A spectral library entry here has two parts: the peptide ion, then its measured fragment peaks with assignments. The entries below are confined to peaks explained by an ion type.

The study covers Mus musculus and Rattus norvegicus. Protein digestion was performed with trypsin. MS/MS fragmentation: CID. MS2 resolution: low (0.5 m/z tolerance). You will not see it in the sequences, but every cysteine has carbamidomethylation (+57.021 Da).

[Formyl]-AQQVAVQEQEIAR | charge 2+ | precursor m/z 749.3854
1. mz[246.1]=11 y2
2. mz[338.1]=14 b3-H2O
3. mz[356.2]=14 b3
4. mz[359.2]=11 y3
5. mz[427.3]=4 a4
6. mz[455.2]=56 b4
7. mz[488.2]=29 y4
8. mz[526.2]=65 b5
9. mz[598.3]=4 y5-H2O
10. mz[616.4]=31 y5
11. mz[625.3]=43 b6
12. mz[635.7]=9 y11(2+)
13. mz[727.4]=10 y6-H2O
14. mz[855.5]=6 y7-H2O
15. mz[873.5]=100 y7
16. mz[882.4]=30 b8
17. mz[972.6]=43 y8
18. mz[1025.7]=6 y9-H2O
19. mz[1026.6]=6 y9-NH3
20. mz[1043.6]=78 y9
21. mz[1139.5]=16 b10
22. mz[1142.7]=8 y10
23. mz[1252.7]=20 b11 or y11-H2O
24. mz[1323.8]=19 b12
Est. probability: 90%